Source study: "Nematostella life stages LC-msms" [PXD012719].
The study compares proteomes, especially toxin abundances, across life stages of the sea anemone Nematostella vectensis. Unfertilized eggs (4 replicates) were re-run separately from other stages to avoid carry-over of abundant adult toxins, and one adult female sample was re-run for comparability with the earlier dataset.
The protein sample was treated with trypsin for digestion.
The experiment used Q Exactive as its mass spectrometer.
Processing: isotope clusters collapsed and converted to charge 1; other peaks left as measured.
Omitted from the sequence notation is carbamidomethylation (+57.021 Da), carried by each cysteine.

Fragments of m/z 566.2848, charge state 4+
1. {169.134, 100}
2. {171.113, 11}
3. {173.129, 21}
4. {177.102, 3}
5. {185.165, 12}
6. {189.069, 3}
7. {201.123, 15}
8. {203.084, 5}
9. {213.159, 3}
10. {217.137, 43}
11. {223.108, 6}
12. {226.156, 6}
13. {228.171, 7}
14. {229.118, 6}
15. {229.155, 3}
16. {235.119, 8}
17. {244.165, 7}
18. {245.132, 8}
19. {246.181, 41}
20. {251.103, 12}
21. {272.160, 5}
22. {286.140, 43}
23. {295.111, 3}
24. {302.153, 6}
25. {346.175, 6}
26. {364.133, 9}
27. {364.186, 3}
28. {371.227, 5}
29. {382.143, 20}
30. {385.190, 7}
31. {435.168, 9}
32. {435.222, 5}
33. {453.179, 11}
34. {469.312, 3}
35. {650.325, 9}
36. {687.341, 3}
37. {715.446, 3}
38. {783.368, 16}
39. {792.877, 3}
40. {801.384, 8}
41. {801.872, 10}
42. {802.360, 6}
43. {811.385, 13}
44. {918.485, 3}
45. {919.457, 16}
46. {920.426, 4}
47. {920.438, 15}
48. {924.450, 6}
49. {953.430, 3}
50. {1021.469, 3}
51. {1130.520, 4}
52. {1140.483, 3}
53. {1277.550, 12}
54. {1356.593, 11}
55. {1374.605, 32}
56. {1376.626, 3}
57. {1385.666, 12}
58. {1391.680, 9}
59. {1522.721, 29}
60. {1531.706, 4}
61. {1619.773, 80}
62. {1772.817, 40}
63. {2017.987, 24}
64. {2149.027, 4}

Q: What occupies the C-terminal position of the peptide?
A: K, that is, lysine.

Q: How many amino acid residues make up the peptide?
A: Number of residues: 21.

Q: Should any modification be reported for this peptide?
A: No modifications to list.

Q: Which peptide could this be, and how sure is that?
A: LMGLDLPHGGHLTHGFMSDVK
P(correct): 0.99

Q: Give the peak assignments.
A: 1619.773 (y15+), 286.140 (int GLD), 217.137 (a2+), 246.181 (y2+), 1522.721 (y14+), 2017.987 (y19+), 783.368 (y7+), 1385.666 (y13+), 801.872 (y15-NH3++), 801.384 (y15-H2O++), 245.132 (b2+), 228.171 (y2-H2O+), 302.153 (b3+), 924.450 (y17++), 2149.027 (y20+), 920.426 (y8+), 229.155 (y2-NH3+), 1021.469 (y9+)

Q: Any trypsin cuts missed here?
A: No missed sites.

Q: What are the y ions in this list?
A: y2, y7, y8, y9, y13, y14, y15, y17, y19 and y20.

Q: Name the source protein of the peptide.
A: glycine hydroxymethyltransferase (NEMVEDRAFT_v1g184037, A7S060), residues 151 to 171.

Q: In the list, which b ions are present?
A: b2 and b3.